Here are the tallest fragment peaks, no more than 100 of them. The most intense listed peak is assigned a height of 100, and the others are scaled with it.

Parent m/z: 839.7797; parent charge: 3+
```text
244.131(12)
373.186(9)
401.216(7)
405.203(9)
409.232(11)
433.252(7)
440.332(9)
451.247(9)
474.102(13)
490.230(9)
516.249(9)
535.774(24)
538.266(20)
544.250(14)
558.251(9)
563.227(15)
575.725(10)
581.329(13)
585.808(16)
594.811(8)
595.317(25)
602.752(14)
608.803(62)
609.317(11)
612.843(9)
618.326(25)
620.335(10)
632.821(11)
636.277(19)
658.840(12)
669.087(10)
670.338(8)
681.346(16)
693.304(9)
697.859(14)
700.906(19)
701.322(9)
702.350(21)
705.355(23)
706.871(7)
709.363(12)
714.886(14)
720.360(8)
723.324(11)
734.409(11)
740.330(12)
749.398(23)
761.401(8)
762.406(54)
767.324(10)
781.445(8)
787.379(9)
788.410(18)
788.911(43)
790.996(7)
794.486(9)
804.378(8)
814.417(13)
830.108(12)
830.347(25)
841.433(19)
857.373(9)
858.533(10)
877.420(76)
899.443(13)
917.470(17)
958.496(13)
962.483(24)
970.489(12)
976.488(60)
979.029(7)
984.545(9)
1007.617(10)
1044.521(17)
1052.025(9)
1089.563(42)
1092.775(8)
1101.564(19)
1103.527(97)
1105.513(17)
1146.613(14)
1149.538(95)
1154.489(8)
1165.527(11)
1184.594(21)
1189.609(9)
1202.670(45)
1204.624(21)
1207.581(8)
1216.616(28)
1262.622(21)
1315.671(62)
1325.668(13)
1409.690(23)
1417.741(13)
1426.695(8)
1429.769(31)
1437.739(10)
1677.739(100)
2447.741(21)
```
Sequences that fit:
* FVC[+57.0215]QTPAIADIVILVDGSWSIGR: 99%
Molecular formula: C114H181N29O33S
Mass error: +3.0 ppm
Source protein: Collagen alpha-1(XIV) chain (COL14A1, Q05707)
Species: Homo sapiens
Measured neutral mass: 2516.317 Da
What each peak is:
b10	1103.53
y8	877.42
b12	1315.67
y9	976.49
y11	1202.67
y10	1089.56
b11	1216.62
y5	618.33
y6	705.36
b5	636.28
b8	917.47
b8-H2O	899.44
int PAIADI	581.33
b9-H2O	970.49
y7-NH3++	373.19
b7	804.38

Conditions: The origin of the sample is Homo sapiens. Digest: trypsin. Acquisition was done on maXis.